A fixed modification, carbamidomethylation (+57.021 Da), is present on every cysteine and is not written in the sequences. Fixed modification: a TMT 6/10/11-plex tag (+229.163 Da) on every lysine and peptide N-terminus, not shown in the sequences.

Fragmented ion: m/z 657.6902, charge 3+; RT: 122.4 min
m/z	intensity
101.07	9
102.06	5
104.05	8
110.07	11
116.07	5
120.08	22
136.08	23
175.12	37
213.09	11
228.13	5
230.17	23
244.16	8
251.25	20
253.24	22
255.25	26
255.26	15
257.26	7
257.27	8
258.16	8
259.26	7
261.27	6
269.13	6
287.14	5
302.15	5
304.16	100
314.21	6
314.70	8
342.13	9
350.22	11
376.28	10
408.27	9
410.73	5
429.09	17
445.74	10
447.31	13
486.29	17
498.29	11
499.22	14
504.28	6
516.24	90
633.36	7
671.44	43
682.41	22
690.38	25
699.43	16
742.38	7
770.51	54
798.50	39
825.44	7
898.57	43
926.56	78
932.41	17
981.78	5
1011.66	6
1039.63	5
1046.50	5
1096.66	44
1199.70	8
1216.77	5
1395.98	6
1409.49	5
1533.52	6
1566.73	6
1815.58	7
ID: RELAVQLGMLDPDER (prob. 99%)
Chemical formula: C81[13C]4H144N23[15N]O27S
Share of listed intensity explained: 66%
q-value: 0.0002
Protein match: Peroxiredoxin-6 (A0A3Q2E494)
Species: Cyprinodon variegatus
Neutral mass: 1970.049 Da
Stretches of unproven order: R1-E2, M9-D11, P12-D13
Fragment matches:
101.07	9	Imm-Q
102.06	5	Imm-E
104.05	8	Imm-M
110.07	11	?
116.07	5	?
120.08	22	?
136.08	23	?
175.12	37	y1
213.09	11	int. DP
228.13	5	int. VQ
230.17	23	intact tag
244.16	8	?
251.25	20	?
253.24	22	?
255.25	26	?
255.26	15	?
257.26	7	?
257.27	8	?
258.16	8	b2++
259.26	7	?
261.27	6	?
269.13	6	?
287.14	5	y2-NH3
302.15	5	int. LGM
304.16	100	y2
314.21	6	?
314.70	8	b3++
342.13	9	int. PDE
350.22	11	b4++
376.28	10	?
408.27	9	?
410.73	5	?
429.09	17	?
445.74	10	?
447.31	13	?
486.29	17	?
498.29	11	b2-NH3
499.22	14	y4-NH3
504.28	6	?
516.24	90	y4
633.36	7	?
671.44	43	a4
682.41	22	b4-NH3
690.38	25	?
699.43	16	b4
742.38	7	?
770.51	54	a5
798.50	39	b5
825.44	7	b13-H2O++
898.57	43	a6
926.56	78	b6
932.41	17	y8
981.78	5	?
1011.66	6	a7
1039.63	5	b7
1046.50	5	?
1096.66	44	b8
1199.70	8	?
1216.77	5	?
1395.98	6	?
1409.49	5	?
1533.52	6	?
1566.73	6	?
1815.58	7	?

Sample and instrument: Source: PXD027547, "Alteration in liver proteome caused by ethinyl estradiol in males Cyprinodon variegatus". Sampled organism(s): Cyprinodon variegatus. Experimental condition: run type: fraction series; material: liver; sex: male; TMT mix: 5 ethinyl estradiol 100 ng/L pools and 5 solvent control (DMSO) pools; time: 7 days exposure. The proteins were cleaved with trypsin. Instrument of acquisition: LTQ Orbitrap Elite.